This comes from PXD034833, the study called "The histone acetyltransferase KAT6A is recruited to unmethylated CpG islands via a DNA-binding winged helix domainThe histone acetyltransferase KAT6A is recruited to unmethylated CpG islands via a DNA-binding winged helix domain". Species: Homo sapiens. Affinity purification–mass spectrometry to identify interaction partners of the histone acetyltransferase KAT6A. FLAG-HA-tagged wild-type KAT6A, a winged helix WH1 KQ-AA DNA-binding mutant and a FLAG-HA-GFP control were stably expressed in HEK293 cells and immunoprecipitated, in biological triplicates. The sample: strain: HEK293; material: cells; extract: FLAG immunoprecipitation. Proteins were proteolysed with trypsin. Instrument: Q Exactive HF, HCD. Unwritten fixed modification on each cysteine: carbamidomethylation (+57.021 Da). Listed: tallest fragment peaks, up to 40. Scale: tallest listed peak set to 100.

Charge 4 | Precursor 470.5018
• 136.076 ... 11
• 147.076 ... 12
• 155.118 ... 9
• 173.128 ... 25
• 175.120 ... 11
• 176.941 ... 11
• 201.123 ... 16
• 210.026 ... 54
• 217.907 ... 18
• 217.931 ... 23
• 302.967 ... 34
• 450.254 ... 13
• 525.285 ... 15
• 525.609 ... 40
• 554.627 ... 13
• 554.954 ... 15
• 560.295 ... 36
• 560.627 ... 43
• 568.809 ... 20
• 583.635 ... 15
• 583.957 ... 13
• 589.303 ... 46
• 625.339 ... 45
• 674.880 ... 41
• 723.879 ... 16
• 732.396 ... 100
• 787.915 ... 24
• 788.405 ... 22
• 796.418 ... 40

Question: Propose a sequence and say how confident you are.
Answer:
#1 LSSQDVLRCQSSSKRK [confident, 99%]

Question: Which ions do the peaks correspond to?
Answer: 732.396 [y12²⁺], 589.303 [y15³⁺], 625.339 [y10²⁺], 560.627 [y14³⁺ 13C], 674.880 [y11²⁺], 796.418 [y13²⁺], 560.295 [y14³⁺], 173.128 [a2], 787.915 [y13-NH3²⁺], 568.809 [y9²⁺], 723.879 [y12-NH3²⁺], 201.123 [b2], 450.254 [b8²⁺]

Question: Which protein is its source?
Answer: Histone acetyltransferase KAT6A (KAT6A, Q92794), residues 1088 to 1103.

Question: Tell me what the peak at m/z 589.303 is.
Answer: m/z 589.303 is assigned as y15³⁺, that is, the last 15 residues (SSQDVLRCQSSSKRK), charge 3+.